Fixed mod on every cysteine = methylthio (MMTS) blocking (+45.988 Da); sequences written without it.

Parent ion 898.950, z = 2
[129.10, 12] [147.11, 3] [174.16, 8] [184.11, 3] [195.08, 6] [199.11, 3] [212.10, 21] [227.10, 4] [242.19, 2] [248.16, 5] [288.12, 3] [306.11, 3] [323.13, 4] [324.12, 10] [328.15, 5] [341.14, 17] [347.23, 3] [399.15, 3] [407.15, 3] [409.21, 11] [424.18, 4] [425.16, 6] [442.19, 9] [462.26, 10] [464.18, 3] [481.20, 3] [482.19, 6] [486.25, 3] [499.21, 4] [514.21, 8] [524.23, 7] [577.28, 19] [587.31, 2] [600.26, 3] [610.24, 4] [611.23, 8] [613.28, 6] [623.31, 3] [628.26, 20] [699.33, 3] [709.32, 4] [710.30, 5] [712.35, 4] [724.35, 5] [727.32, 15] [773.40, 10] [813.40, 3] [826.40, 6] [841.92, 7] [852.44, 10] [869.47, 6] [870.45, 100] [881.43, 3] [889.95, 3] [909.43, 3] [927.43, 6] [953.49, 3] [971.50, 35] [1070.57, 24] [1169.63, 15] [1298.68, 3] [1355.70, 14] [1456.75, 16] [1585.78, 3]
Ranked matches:
- NPETGEVVTPPVDDVTK (99%)
Monoisotopic mass: 1795.8840 Da; Explained intensity: 91%; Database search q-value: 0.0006; Measured neutral mass: 1795.885 Da; Order not fixed by the main ion series: P11-V12
Explained peaks: 870.45 y8, 971.50 y9, 1070.57 y10, 212.10 b2, 628.26 b6, 577.28 y5, 341.14 b3, 1456.75 y14, 727.32 b7, 1169.63 y11, 1355.70 y13, 129.10 y1-H2O, 409.21 PPVD internal, 462.26 y4, 852.44 y8-H2O, 773.40 y7, 324.12 b3-NH3, 442.19 b4, 514.21 PETGE internal, 611.23 b6-NH3, 524.23 PPVDD internal, 841.92 y16(2+), 425.16 b4-NH3, 826.40 b8, 195.08 b2-NH3, 613.28 PETGEV internal, 927.43 b9, 482.19 b5-NH3, 248.16 y2, 710.30 b7-NH3, 328.15 PET internal, 323.13 b3-H2O, 610.24 b6-H2O, 499.21 b5, 424.18 b4-H2O, 227.10 PE internal, 709.32 b7-H2O, 699.33 a7, 909.43 b9-H2O, 184.11 a2, 889.95 prec-H2O(2+), 199.11 TP internal, 147.11 y1, 288.12 ETG internal, 486.25 y9(2+), 347.23 y3, 481.20 b5-H2O, 1298.68 y12, 953.49 y9-H2O, 1585.78 y15, 600.26 a6

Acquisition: The enzyme used for digestion was trypsin. The technique used to fragment the peptides was HCD.